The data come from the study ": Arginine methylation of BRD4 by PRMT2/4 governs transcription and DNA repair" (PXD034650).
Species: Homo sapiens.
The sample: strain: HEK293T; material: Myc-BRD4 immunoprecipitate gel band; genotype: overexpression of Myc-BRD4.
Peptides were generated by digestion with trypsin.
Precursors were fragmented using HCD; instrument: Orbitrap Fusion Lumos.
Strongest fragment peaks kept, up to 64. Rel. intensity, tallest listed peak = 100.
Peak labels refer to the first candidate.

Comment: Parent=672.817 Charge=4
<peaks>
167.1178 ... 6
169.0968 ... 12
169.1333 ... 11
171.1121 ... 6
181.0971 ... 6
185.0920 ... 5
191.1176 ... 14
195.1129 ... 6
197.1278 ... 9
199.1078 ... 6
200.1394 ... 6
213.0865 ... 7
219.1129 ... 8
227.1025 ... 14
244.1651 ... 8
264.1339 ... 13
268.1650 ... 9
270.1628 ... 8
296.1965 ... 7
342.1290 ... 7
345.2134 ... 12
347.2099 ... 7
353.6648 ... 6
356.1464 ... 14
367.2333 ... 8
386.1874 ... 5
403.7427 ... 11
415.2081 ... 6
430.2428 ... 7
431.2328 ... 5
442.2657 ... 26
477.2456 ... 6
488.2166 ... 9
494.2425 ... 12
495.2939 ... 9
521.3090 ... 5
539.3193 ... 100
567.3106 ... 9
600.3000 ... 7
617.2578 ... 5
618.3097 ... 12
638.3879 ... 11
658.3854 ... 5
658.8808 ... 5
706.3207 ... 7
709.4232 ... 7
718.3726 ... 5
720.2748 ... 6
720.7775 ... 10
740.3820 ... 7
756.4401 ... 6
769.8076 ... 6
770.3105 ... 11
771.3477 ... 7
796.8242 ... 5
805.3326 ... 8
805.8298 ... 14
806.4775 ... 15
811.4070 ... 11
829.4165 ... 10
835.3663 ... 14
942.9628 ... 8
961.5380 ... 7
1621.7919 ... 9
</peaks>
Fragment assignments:
  345.2134 y3 +PTK
  442.2657 y4 +P
  539.3193 y5 +P
  270.1628 y5²⁺
  638.3879 y6 +V
  709.4232 y7 +A
  806.4775 y8 +P
  403.7427 y8²⁺
  219.1129 b2 +FA
  347.2099 b3 +K
  494.2425 b4 +M[+15.9949]
  706.3207 b6 +PD
  353.6648 b6²⁺
  835.3663 b7 +E
  720.2748 b12²⁺
  769.8076 b13²⁺ +V
  805.3326 b14²⁺ +A
  521.3090 y5-H2O
  567.3106 y12-NH3²⁺
  430.2428 b4-CH4SO
  191.1176 a2
  167.1178 int PP-CO
  169.0968 int PA
  169.1333 int PV-CO
  171.1121 int VA
  181.0971 int PT-H2O
  185.0920 int SP
  195.1129 int PP
  197.1278 int PV
  199.1078 int PT
  200.1394 int AK
  213.0865 int PD
  227.1025 int EP
  268.1650 int PAV
  296.1965 int PVV
  342.1290 int PDE
  367.2333 int PVVA
  488.2166 int KM[+15.9949]PD
  720.7775 b12²⁺+i
  770.3105 b13²⁺+i
  805.8298 b14²⁺+i
ID: FAKM[+15.9949]PDEPEEPVVAVSSPAVPPPTK + an iron(III) ion in place of three protons (+52.911 Da) (site open) [90%]
Organism: Homo sapiens; Neutral mass: 2687.239 Da